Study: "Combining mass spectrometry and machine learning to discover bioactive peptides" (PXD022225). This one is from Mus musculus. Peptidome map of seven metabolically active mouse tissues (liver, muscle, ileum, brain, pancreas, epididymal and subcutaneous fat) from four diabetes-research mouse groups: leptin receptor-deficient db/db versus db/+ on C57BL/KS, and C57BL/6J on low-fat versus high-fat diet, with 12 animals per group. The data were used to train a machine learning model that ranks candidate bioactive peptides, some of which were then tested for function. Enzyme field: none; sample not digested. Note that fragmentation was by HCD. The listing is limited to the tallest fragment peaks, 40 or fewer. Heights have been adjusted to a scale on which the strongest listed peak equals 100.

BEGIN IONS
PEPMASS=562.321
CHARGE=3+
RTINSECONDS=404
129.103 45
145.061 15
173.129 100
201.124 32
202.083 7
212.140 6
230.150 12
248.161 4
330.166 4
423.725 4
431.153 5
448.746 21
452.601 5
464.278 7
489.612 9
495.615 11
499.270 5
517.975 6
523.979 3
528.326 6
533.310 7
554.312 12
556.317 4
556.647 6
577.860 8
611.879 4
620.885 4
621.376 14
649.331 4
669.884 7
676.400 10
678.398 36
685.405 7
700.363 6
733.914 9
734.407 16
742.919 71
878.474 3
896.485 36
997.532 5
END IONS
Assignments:
y7^2: 464.28
y8^2 +K: 528.33
y9^2 +V: 577.86
y10^2 +S: 621.38
y11^2 +N: 678.40
y11^3: 452.60
y12^2 +E: 742.92
y12^3: 495.62
y13^3 +L: 533.31
b2 +SL: 201.12
b3 +E: 330.17
y11-17^2: 669.88
y12-18^2: 733.91
y12-17^2: 734.41
a2: 173.13
precursor-18^3: 556.32
precursor-17^3: 556.65
int. NS: 202.08
First choice: SLENSVKPRKQRKD
P(correct): 90%
Modifications: none | Elemental formula: C70H125N25O23 | Cleavages seen: 7 of 13 | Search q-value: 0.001 | Species: Mus musculus